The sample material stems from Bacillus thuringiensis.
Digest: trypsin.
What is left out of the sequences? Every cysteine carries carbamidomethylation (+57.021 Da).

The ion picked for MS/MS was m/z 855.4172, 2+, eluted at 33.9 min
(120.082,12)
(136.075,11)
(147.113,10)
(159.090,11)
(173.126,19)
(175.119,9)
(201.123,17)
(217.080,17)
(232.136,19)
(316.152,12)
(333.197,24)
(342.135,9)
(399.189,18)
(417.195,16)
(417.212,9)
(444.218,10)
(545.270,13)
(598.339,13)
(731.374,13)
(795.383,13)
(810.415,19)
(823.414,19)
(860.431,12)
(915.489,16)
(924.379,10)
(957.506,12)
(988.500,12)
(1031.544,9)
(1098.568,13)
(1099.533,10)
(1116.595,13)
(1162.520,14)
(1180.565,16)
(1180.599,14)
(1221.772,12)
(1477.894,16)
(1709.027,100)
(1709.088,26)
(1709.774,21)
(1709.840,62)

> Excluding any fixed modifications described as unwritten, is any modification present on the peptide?
Yes. Reportable: oxidation on M10.

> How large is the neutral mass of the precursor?
Taking the proton mass 1.00728 off the m/z and then multiplying by 2 gives 1708.820 Da.

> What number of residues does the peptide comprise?
13 residues.

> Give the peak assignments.
147.113  y1 +K
333.197  y2 +W
924.379  y6
1180.565  y8 +QK
201.123  b2 +SL
316.152  b3 +D
417.195  b4 +T
915.489  b8
444.218  y3-H2O
545.270  y4-CH4SO
1162.520  y8-H2O
399.189  b4-H2O
173.126  a2
823.414  p-CH4SO(2+)
159.090  W immonium

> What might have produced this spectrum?
SLDTIQKEWM(ox)EWK (prob. 95%) or SLDTIQKEW(ox)MEWK (prob. 5%)

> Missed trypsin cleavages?
The sequence shows 1: after K7.

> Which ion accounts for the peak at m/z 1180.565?
Peak m/z 1180.565 -> y8: the last 8 residues (QKEWMEWK), charge 1+.

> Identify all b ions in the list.
b2, b3, b4 and b8.